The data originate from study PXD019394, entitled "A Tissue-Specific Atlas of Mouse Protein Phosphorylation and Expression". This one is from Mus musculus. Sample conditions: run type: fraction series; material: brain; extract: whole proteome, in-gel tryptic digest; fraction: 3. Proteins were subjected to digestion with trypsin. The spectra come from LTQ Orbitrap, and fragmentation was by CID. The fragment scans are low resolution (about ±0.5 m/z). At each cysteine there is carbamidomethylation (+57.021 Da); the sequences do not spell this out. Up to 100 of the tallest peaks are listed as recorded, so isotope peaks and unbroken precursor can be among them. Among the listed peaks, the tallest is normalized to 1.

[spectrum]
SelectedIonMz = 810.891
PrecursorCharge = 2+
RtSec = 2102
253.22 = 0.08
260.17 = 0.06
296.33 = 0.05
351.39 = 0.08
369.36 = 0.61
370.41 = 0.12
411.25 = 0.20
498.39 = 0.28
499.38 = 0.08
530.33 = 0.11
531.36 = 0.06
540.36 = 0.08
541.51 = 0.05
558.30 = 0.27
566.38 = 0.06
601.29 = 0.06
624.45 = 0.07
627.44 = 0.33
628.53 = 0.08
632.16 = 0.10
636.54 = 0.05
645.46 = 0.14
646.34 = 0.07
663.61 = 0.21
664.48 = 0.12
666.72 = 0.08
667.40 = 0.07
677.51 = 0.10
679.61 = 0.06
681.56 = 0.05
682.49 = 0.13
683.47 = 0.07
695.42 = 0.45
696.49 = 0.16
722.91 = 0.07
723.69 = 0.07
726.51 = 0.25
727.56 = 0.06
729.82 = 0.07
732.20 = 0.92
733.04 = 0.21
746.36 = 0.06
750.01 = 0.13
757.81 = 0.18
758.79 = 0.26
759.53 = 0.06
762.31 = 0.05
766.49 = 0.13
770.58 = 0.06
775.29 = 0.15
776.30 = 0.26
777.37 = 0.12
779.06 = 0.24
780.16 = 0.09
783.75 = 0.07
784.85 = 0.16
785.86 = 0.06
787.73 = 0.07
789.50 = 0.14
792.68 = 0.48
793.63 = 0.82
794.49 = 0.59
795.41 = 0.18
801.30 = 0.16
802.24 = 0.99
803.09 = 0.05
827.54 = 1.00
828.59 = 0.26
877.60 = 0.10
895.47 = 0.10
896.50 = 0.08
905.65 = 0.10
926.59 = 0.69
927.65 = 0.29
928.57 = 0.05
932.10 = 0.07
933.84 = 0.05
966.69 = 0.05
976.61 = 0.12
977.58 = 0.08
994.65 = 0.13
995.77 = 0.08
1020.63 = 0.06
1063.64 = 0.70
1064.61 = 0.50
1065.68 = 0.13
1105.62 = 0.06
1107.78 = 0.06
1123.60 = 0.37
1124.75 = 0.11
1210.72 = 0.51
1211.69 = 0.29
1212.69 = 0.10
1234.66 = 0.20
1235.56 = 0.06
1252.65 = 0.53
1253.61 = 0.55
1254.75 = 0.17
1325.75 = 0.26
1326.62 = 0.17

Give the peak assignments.
369.36 = y3 +PPR | 498.39 = y4 +E | 627.44 = y5 +E | 726.51 = y6 +V | 827.54 = y7 +T | 926.59 = y8 +V | 1063.64 = y9 +H | 1210.72 = y10 +F | 1325.75 = y11 +D | 663.61 = y11++ | 732.20 = y12++ +H | 296.33 = b3 +ASH | 411.25 = b4 +D | 558.30 = b5 +F | 695.42 = b6 +H | 895.47 = b8 +VT | 994.65 = b9 +V | 1123.60 = b10 +E | 1252.65 = b11 +E | 351.39 = y3-H2O | 540.36 = b5-H2O | 877.60 = b8-H2O | 976.61 = b9-H2O | 1105.62 = b10-H2O | 1234.66 = b11-H2O | 530.33 = a5 | 667.40 = a6 | 766.49 = a7 or y13-H2O++ | 802.24 = precursor-H2O++ | 370.41 = y3 M+1 | 499.38 = y4 M+1 | 628.53 = y5 M+1 | 696.49 = b6 M+1 | 727.56 = y6 M+1 | 828.59 = y7 M+1 | 927.65 = y8 M+1 | 977.58 = b9-H2O M+1 | 995.77 = b9 M+1 | 1064.61 = y9 M+1 | 1124.75 = b10 M+1 | 1211.69 = y10 M+1 | 1235.56 = b11-H2O M+1 | 1326.62 = y11 M+1

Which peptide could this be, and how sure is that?
1. ASHDFHVTVEEPPR [0.99]

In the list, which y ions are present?
y3, y4, y5, y6, y7, y8, y9, y10, y11 and y12.

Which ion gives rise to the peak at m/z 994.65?
The peak at m/z 994.65 is assigned to b9, which represents the first 9 residues (ASHDFHVTV), charge 1+.

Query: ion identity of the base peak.
You are looking at y7 at m/z 827.54, which corresponds to the last 7 residues (TVEEPPR), charge 1+.